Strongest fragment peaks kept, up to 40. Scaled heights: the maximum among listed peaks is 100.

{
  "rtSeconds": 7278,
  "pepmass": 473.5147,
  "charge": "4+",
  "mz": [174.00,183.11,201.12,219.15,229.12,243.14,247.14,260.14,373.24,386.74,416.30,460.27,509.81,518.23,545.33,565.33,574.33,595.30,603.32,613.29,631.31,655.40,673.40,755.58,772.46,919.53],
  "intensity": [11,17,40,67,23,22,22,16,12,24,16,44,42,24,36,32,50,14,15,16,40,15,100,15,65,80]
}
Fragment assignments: 416.30: y3 +LRK | 673.40: y5 +QE | 772.46: y6 +V | 386.74: y6++ | 919.53: y7 +F | 460.27: y7++ | 509.81: y8++ +V | 574.33: y9++ +E | 260.14: b2 +MK | 518.23: b4 +EE | 631.31: b5 +I | 655.40: y5-H2O | 565.33: y9-H2O++ | 613.29: b5-H2O | 603.32: a5 | 201.12: int(EV-CO) | 219.15: int(VF-CO) | 229.12: int(EV) | 243.14: int(EI) | 247.14: int(VF)
Best candidate: MKEEIIEVFVQELRK
Estimated confidence: almost certain
PTMs: none | Theoretical neutral mass: 1890.0285 Da | Intensity explained: 88% | Bonds covered: 9 of 14 | Species: Mus musculus | Neutral mass: 1890.030 Da | Order not shown by the fragments: M1-K2, Q11-E12, L13-K15

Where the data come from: In terms of species, the sample is from Mus musculus. The digesting enzyme was trypsin. The mass spectrometer used was Orbitrap Exploris 480, with HCD as the fragmentation method.